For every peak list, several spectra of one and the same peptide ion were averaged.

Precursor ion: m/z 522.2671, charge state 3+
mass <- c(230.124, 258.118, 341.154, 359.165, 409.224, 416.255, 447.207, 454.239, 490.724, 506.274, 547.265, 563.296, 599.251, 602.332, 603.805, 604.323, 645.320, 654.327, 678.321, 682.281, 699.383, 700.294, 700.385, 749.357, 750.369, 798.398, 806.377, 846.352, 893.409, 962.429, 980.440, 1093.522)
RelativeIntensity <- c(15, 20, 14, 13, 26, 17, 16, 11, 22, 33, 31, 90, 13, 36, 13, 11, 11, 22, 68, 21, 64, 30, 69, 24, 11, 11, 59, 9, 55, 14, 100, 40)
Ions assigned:
409.224,y3 +PHR
506.274,y4 +P
563.296,y5 +G
678.321,y6 +D
749.357,y7 +A
806.377,y8 +G
893.409,y9 +S
447.207,y9^2
980.440,y10 +S
490.724,y10^2
1093.522,y11 +L
547.265,y11^2
603.805,y12^2 +L
654.327,y13^2 +T
258.118,b2 +AW
359.165,b3 +T
962.429,y10-H2O
645.320,y13-H2O^2
341.154,b3-H2O
454.239,b4-H2O
798.398,b8-H2O
230.124,a2
750.369,y7 iso1
Possible peptides:
#1 AWTLLSSGADGPPHR (99%)
Modifications: none
Chemical formula: C69H105N21O21
Theoretical neutral mass: 1563.7794 Da
Share of listed intensity explained: 73%
Bond coverage: 11 of 14
Residues the ladder does not order: A1-W2, P13-R15

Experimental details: Sample origin: Zea mays. Precursor fragmentation: CID.